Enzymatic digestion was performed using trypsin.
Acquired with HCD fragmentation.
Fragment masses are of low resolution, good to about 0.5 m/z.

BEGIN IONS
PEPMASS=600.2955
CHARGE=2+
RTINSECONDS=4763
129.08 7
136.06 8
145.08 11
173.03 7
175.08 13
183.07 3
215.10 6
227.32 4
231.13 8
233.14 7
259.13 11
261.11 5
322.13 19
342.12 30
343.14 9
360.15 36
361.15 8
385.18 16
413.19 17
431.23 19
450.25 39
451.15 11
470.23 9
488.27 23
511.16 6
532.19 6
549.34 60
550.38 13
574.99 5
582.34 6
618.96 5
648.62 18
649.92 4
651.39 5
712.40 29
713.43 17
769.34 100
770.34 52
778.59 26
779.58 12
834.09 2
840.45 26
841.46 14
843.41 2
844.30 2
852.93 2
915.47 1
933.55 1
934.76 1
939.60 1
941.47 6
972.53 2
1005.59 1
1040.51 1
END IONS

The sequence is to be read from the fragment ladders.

In neutral form, the 2+ precursor at m/z 600.2955 has a mass of 1198.576 Da.

y series, C-terminal residue first, counted from water plus a proton (19.018):
y1 175.08: +156.06 = R
y2 322.13: +147.05 = F
y3 450.25: +128.12 = K/Q
y4 549.34: +99.09 = V
y5 712.40: +163.06 = Y
y6 769.34: +56.94 = G
y7 840.45: +71.11 = A
y8 941.47: +101.02 = T
Remaining mass between the last y ion and MH+: 258.11 = possibly E + E

Here is the b series, read from the N-terminus and starting from a proton (1.007):
b2 259.13: +258.12 = possibly E + E
b3 360.15: +101.02 = T
b4 431.23: +71.08 = A
b5 488.27: +57.04 = G
b6 651.39: +163.12 = Y

These steps get as far as [258.12]TAGYV(K/Q)FR, leaving the gaps open.

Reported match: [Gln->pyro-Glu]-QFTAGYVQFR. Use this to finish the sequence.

The gap of 258.12 is [Gln->pyro-Glu]-QF, calculated 258.100.
Peptide mass: 1198.577 Da (calculated).

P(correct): 0.99
Fragment ions: 136.06 immonium Y; 175.08 y_1; 231.13 a_2; 259.13 b_2; 322.13 y_2; 342.12 b_3-H2O; 360.15 b_3; 361.15 b_3 M+1; 385.18 y_6 2+; 413.19 b_4-H2O; 431.23 b_4; 450.25 y_3; 451.15 y_3 M+1; 470.23 b_5-H2O; 488.27 b_5; 549.34 y_4; 550.38 y_4 M+1; 651.39 b_6; 712.40 y_5; 713.43 y_5 M+1; 769.34 y_6; 770.34 y_6 M+1; 840.45 y_7; 841.46 y_7 M+1; 941.47 y_8